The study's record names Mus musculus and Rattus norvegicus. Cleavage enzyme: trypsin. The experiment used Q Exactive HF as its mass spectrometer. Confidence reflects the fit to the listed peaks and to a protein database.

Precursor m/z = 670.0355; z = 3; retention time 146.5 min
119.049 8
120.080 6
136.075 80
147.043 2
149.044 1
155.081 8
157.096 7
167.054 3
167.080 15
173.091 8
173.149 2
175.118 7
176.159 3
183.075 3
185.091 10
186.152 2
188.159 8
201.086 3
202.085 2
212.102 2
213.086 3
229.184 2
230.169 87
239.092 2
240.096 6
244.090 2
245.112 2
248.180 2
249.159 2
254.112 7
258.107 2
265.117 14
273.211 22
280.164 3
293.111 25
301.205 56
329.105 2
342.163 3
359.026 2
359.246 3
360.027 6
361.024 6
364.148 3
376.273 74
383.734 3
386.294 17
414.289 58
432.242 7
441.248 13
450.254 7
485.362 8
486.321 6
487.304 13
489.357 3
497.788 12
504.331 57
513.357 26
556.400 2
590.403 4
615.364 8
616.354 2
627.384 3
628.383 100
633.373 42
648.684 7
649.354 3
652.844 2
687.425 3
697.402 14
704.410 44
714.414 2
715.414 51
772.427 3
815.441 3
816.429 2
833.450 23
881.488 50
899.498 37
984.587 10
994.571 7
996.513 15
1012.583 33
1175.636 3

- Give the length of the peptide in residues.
  14 residues long.

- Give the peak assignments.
  136.075 imm Y, 157.096 int. SP-CO, 167.080 int. SP-H2O, 173.091 int. EA-CO, 183.075 int. EA-H2O, 185.091 int. SP, 201.086 int. EA, 230.169 cleaved tag, 240.096 int. EQ-H2O, 258.107 int. EQ, 265.117 int. YE-CO, 273.211 a1, 293.111 int. YE, 301.205 b1, 359.246 y1-NH3, 364.148 int. YEA, 376.273 y1, 386.294 a2, 414.289 b2, 485.362 a3, 486.321 y2-H2O, 487.304 y2-NH3, 504.331 y2, 513.357 b3, 615.364 y3-H2O, 628.383 b4, 633.373 y3, 697.402 b5-H2O, 704.410 y4, 715.414 b5, 815.441 y5-H2O, 816.429 y5-NH3, 833.450 y5, 881.488 b7-H2O, 899.498 b7, 984.587 a8, 994.571 b8-H2O, 996.513 y6, 1012.583 b8, 1175.636 b9

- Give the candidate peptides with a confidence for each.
  [TMT6plex]-AIVDSPSIYEAEQK[TMT6plex] [0.99]